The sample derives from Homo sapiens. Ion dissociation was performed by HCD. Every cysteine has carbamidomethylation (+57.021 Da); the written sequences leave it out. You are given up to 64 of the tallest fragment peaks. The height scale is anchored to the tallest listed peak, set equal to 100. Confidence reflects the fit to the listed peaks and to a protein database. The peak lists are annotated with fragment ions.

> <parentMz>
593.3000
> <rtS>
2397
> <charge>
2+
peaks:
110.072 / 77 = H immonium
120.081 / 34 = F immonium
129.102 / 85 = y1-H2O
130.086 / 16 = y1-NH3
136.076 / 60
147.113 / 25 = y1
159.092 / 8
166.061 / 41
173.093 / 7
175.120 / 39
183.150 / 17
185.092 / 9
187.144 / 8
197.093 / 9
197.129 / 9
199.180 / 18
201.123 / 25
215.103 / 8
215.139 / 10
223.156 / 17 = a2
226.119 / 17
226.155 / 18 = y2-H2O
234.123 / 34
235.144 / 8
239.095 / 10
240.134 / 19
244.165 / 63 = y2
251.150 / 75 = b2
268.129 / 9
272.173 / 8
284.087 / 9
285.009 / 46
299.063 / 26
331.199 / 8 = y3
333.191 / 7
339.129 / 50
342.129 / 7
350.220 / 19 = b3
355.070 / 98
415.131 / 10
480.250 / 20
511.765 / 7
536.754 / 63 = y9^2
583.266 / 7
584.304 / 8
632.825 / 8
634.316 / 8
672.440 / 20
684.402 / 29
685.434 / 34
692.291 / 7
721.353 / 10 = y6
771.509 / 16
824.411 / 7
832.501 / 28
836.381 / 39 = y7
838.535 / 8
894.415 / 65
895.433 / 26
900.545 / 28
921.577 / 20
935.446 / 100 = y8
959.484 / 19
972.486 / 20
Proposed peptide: IHVDDFQSPK
Reliability: confident
Modified residues: none; Formula: C53H80N14O17; Theoretical neutral mass: 1184.5826 Da; Matched intensity: 39%; Backbone bonds with an ion: 7 of 9; Measured neutral mass: 1184.585 Da